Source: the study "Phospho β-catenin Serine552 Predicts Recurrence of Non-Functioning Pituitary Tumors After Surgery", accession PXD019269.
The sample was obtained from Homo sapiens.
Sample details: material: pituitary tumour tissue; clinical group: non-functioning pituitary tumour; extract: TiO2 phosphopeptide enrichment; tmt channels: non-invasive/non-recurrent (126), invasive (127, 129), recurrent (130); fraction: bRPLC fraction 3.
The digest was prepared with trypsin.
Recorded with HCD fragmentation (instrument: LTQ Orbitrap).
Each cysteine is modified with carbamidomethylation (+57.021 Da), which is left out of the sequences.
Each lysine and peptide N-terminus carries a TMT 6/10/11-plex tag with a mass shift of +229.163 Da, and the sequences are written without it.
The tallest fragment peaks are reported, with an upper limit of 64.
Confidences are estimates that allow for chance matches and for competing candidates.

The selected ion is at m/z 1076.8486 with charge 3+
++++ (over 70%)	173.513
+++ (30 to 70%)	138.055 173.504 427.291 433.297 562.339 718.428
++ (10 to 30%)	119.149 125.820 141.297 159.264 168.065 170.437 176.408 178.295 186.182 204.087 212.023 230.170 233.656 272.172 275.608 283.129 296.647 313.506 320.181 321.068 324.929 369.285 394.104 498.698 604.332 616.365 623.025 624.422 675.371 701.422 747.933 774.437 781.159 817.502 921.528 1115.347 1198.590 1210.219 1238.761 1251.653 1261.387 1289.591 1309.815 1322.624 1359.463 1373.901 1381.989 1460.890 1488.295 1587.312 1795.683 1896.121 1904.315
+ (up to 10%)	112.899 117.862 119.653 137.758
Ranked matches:
- LTCAVGDGGNDVSM(ox)IQESDCGVGVEGK | 0.90
Modifications: oxidation on M14; Matched intensity: 20%; Bond coverage: 8 of 26; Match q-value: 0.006; Protein: Probable phospholipid-transporting ATPase IIA (ATP9A, O75110); Position in protein: 779-805; Taxon: Homo sapiens; Precursor neutral mass: 3227.524 Da; Order taken from the database: L1-C3, G6-D11, V12-G21, G23-V24, G26-K27
Peak identities:
- intact tag, 230.170
- y2, 433.297
- y3, 562.339
- b3, 604.332
- b4, 675.371
- y5, 718.428
- b5, 774.437
- y6, 817.502
- b11, 1289.591